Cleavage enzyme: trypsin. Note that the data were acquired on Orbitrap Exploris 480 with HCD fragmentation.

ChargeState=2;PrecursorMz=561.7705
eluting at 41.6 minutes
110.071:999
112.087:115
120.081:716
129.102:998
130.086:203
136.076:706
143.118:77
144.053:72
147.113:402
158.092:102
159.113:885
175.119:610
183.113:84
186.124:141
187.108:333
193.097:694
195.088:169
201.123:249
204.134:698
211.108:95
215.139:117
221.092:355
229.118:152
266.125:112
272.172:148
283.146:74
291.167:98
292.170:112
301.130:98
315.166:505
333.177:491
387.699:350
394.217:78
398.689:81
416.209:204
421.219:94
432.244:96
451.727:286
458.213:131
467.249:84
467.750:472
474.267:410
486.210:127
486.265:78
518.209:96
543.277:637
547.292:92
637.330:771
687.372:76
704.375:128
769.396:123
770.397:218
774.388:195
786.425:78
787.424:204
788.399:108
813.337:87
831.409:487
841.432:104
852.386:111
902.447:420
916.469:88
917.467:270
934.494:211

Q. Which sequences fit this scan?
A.
  GYAGHYGLER: near certain, 99%

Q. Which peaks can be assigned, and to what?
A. 110.071 [immonium H], 112.087 [immonium R-NH3], 136.076 [immonium Y], 158.092 [y1-NH3], 175.119 [y1], 193.097 [a2], 221.092 [b2], 266.125 [internal AGH], 387.699 [y6^2], 416.209 [y7^2], 451.727 [y8^2], 458.213 [a5], 474.267 [y4], 486.210 [b5], 637.330 [y5], 774.388 [y6], 831.409 [y7], 902.447 [y8]

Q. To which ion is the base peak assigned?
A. Ion immonium H is the peak at m/z 110.071: the immonium ion of histidine.